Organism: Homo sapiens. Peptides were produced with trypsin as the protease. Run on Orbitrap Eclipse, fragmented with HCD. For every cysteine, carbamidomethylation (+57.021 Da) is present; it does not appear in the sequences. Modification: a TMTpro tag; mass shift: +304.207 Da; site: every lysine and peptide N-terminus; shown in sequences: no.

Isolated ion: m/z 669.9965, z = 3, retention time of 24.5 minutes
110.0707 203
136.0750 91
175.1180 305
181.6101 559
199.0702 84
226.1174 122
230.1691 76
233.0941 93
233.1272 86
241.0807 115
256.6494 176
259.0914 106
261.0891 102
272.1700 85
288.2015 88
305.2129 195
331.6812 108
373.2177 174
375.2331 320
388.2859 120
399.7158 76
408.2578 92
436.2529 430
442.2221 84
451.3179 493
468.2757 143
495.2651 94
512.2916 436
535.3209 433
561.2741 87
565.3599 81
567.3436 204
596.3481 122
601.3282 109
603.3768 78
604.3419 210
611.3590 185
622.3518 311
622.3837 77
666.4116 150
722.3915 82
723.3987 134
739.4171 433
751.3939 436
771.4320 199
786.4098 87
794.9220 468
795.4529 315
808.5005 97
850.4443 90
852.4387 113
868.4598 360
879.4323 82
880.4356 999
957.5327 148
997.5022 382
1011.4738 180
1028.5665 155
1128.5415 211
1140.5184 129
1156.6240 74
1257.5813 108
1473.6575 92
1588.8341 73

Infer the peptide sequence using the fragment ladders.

From precursor m/z 669.9965 and charge 3+, the neutral mass comes to 2006.968 Da.

The y-ion series, read from the C-terminus, with a start of 19.018 (water plus a proton):
y1 175.1180: +156.1002 = R
y2 288.2015: +113.0835 = L/I
y3 375.2331: +87.0316 = S
y4 512.2916: +137.0585 = H
y5 611.3590: +99.0674 = V
y6 739.4171: +128.0581 = Q
y7 868.4598: +129.0427 = E
y8 997.5022: +129.0424 = E
y9 1128.5415: +131.0393 = M
y10 1257.5813: +129.0398 = E
y12 1473.6575: +216.0762 = tentatively D + T, or E + S, order unknown
Taking the last y ion from MH+ leaves 534.32 = tentatively M + V, after taking off the terminal +304.21, order unknown

b series | from N-terminus | start H+ (1.007):
b1 436.2529: +435.2456 = M with the terminal +304.21
b2 535.3209: +99.0680 = V
b3 622.3518: +87.0309 = S
b4 751.3939: +129.0421 = E
b5 880.4356: +129.0417 = E
b6 1011.4738: +131.0382 = M
b7 1140.5184: +129.0446 = E

The matched peptide is MVSEEMEEQVHSIR, calculated mass 2006.973 Da. Caveat: nothing in these steps tells L from I.

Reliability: 0.99
Fragment ions:
ion	m/z
immonium H	110.0707
y1	175.1180
EM-CO internal	233.0941
EE-H2O internal	241.0807
y4++	256.6494
EE internal	259.0914
EM internal	261.0891
y2	288.2015
tag ion	305.2129
y3	375.2331
a1	408.2578
b1	436.2529
y4-NH3	495.2651
y4	512.2916
b2	535.3209
b3-H2O	604.3419
y5	611.3590
b3	622.3518
y6-NH3	722.3915
a4	723.3987
y6	739.4171
b4	751.3939
y7-H2O	850.4443
a5	852.4387
y7	868.4598
b5	880.4356
y8	997.5022
b6	1011.4738
y9	1128.5415
b7	1140.5184
y10	1257.5813
y12	1473.6575